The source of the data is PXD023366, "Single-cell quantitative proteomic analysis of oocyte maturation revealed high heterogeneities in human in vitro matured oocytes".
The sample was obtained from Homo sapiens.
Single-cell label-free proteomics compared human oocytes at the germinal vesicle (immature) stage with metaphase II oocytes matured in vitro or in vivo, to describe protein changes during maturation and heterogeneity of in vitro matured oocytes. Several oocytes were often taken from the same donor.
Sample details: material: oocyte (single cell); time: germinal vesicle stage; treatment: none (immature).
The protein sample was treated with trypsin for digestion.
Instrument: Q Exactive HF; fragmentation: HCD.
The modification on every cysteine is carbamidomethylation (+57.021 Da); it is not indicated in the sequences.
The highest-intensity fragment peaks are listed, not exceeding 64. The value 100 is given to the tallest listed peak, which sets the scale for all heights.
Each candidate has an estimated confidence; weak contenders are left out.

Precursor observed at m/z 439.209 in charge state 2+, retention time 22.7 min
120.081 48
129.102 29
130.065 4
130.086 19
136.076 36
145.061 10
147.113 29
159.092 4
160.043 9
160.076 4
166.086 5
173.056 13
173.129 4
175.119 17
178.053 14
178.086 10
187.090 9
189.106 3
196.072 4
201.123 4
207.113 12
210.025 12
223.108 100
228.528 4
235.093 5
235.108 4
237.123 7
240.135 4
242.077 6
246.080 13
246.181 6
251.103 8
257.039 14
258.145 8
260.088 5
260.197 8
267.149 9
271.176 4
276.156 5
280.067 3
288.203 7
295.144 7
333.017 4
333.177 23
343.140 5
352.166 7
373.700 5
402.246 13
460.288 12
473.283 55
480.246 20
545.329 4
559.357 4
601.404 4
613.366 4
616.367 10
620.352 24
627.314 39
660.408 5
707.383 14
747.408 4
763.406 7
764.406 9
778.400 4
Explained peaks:
| m/z | ion |
|---|---|
| 147.113 | y1 +K |
| 276.156 | y2 +E |
| 333.177 | y3 +G |
| 480.246 | y4 +F |
| 627.314 | y5 +F |
| 251.103 | b2 +SY |
| 129.102 | y1-18 |
| 130.086 | y1-17 |
| 258.145 | y2-18 |
| 223.108 | a2 |
| 267.149 | internal FF-28 |
| 295.144 | internal FF |
| 352.166 | internal FFG |
| 120.081 | imm. F |
| 136.076 | imm. Y |
Possible identities:
* SYFFGEK | 0.98
Molecular formula: C43H56N8O12; Calculated mass: 876.4018 Da; Cleavages seen: 5 of 6; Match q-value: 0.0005; Protein match: NACHT, LRR and PYD domains-containing protein 9 (NLRP9, Q7RTR0); Cleavage: one end was not made by the enzyme